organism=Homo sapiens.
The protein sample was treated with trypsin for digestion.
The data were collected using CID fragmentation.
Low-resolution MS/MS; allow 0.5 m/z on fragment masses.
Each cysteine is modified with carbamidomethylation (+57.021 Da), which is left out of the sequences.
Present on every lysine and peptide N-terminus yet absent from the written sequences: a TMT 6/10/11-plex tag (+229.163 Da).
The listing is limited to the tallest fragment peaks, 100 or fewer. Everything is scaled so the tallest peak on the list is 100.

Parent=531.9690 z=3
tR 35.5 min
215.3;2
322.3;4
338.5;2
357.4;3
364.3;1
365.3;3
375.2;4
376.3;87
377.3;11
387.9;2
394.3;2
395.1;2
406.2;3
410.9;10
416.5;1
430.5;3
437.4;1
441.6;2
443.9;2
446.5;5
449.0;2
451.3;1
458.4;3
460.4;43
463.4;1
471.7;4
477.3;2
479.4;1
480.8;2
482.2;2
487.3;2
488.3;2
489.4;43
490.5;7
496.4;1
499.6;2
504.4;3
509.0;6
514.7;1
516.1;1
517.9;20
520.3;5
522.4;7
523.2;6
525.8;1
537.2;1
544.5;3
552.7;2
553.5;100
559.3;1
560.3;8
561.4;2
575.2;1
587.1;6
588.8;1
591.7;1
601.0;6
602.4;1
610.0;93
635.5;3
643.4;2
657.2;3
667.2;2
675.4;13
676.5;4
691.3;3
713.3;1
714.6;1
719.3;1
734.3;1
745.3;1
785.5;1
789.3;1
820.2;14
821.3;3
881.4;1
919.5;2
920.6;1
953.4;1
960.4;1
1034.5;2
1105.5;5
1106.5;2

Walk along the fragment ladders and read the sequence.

The precursor ion at m/z 531.9690 carries charge 3+, so its neutral mass is 1592.885 Da.

y series read C-terminus first; origin at water plus a proton (19.018):
y1 376.3: +357.3 = K(+229.16)
y2 489.4: +113.1 = L/I
y3 560.3: +70.9 = A
y4 675.4: +115.1 = D
Difference between MH+ and the last y ion: 918.5 = a gap of unknown composition

Starting from a proton (1.007), the b series reads from the N-terminus:
b? 691.3: +690.3 = a gap of unknown composition
b? 820.2: +128.9 = E
b? 919.5: +99.3 = V
b? 1034.5: +115.0 = D
b? 1105.5: +71.0 = A
Remainder from the last b ion to MH+ minus water: 470.4 = a gap that could be K(+229.16) + L/I

Putting the steps together: [690.3]EVDALK. This is not a full sequence. L is written for L/I.

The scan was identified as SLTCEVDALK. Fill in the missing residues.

The gap of 690.3 is [TMT6plex]-SLTC[Carbamidomethyl], calculated 690.357.
Peptide mass: 1592.885 Da (calculated).

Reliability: near certain, 99%
Fragment assignments: 376.3: y1+, 377.3: y1+ isotope, 410.9: b5++, 460.4: b6++, 489.4: y2+, 490.5: y2+ isotope, 517.9: b7++, 553.5: b8++, 560.3: y3+, 561.4: y3+ isotope, 610.0: b9++, 675.4: y4+, 676.5: y4+ isotope, 691.3: b4+, 820.2: b5+, 821.3: b5+ isotope, 919.5: b6+, 920.6: b6+ isotope, 1034.5: b7+, 1105.5: b8+, 1106.5: b8+ isotope